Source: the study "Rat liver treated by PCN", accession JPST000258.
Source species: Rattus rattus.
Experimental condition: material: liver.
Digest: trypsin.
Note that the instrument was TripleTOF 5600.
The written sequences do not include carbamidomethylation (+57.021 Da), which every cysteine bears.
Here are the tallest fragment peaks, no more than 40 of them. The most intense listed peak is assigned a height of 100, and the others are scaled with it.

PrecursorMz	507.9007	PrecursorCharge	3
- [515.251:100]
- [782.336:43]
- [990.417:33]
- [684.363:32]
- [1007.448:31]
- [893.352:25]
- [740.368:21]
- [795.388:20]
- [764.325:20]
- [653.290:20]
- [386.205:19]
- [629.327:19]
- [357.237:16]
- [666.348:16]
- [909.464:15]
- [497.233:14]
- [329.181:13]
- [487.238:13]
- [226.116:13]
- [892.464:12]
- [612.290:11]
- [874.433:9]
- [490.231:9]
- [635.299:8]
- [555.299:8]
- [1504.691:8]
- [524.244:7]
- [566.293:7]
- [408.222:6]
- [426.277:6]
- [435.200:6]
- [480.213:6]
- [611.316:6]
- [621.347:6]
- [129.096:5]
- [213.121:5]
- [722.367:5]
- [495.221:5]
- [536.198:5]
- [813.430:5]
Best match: KAEGEPQEES(ph)PLK
Match confidence: 99%
Alternatives: none found
Modified residues: phosphorylation on S10
Monoisotopic mass: 1520.6760 Da
Error: +2.8 ppm
Backbone bonds with an ion: 7 of 12
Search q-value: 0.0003
Observed mass: 1520.680 Da
Stretches of unproven order: K1-E3, S10-K13
Peak identities:
| m/z | ion |
|---|---|
| 515.251 | b5 |
| 782.336 | y6 |
| 990.417 | y8-17 |
| 684.363 | y6-98 |
| 1007.448 | y8 |
| 893.352 | y7-17 |
| 740.368 | b7 |
| 764.325 | y6-18 |
| 653.290 | y5 |
| 386.205 | b4 |
| 909.464 | y8-98 |
| 497.233 | b5-18 |
| 329.181 | b3 |
| 612.290 | b6 |
| 524.244 | y4 |
| 426.277 | y4-98 |
| 435.200 | b8^2 |
| 495.221 | y8-18^2 |